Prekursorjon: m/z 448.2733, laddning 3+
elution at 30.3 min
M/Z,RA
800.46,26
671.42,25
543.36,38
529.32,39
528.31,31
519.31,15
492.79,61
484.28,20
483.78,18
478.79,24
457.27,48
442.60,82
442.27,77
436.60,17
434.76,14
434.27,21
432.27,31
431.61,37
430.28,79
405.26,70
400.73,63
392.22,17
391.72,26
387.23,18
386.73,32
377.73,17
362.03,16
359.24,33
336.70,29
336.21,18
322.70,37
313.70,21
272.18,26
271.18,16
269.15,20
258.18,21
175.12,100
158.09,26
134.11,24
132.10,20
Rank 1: EK[Dimethyl]TK[Dimethyl]EQLAALR (prob. 90%)
Chemical formula: C59H107N17O18; Theoretical neutral mass: 1341.7980 Da; Precursor mass error: +0.1 ppm; Cleavages seen: 10 of 10; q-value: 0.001; From protein: ATPase inhibitor, mitochondrial (Atp5if1, O35143); Neutral mass: 1341.798 Da
Peak labels: y1-NH3 at 158.09, y1 at 175.12, a2 at 258.18, b2-NH3 at 269.15, y2-NH3 at 271.18, b4^2 at 272.18, b5^2 at 336.70, y3 at 359.24, b6-H2O^2 at 391.72, b6-NH3^2 at 392.22, b6^2 at 400.73, y10^3 at 405.26, y4 at 430.28, p-H2O^3 at 442.27, p-NH3^3 at 442.60, b7^2 at 457.27, y8^2 at 478.79, b8-H2O^2 at 483.78, b8-NH3^2 at 484.28, b8^2 at 492.79, b9-H2O^2 at 519.31, b9^2 at 528.31, y9^2 at 529.32, y5 at 543.36, y6 at 671.42, b6 at 800.46

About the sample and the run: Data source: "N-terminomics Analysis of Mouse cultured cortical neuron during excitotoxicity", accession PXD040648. The sample is from Mus musculus. Experimental condition: strain: C57BL/6; material: primary cortical neurons (embryonic, 7 days in vitro); medium: neurobasal medium with B27; extract: N-terminal peptide enrichment (TAILS); fraction: fraction 2. Peptides were generated by digestion with trypsin. Fragmentation by HCD; spectra measured on LTQ Orbitrap.